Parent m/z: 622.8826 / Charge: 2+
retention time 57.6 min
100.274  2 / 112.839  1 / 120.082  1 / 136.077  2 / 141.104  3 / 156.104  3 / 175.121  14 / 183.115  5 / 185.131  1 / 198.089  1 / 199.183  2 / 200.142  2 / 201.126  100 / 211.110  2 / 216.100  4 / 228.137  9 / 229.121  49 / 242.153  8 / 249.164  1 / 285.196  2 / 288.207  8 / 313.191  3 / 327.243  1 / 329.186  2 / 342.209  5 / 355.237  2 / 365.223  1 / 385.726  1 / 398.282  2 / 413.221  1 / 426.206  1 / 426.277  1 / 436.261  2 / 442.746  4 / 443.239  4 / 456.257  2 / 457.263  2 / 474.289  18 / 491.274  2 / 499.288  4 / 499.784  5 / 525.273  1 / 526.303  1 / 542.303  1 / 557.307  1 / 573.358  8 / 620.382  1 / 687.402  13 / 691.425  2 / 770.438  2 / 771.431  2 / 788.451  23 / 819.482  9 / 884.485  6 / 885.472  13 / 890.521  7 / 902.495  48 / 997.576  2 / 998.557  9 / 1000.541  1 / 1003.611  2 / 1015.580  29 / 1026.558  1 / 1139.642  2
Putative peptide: AGILAGAAAIAAFK
Reliability: 85%
Elemental formula: C58H97N15O15
Error: +17.5 ppm
Intensity explained: 9%
Bond coverage: 7 of 13
Measured neutral mass: 1243.751 Da
Specificity: one end was not made by the enzyme
Order not shown by the fragments: A1-I3, G6-A7, A9-I10, A12-K14
Labelled peaks:
365.223	y3
436.261	y4
620.382	y6
691.425	y7
819.482	y9
890.521	y10
1003.611	y11
242.153	b3
355.237	b4
426.277	b5
327.243	a4
398.282	a5
120.082	imm F

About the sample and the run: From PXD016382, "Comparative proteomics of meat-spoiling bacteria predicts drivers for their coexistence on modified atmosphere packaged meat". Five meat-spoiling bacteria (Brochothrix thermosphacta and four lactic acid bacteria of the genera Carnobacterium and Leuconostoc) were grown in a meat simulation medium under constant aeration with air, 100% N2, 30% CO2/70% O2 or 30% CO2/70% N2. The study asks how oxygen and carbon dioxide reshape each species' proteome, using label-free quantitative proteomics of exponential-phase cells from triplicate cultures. The sample: material: bacterial cells; medium: meat simulation medium; time: exponential growth phase. The peptides result from digestion with trypsin. MS2 spectra: HCD, acquired on Q Exactive HF-X.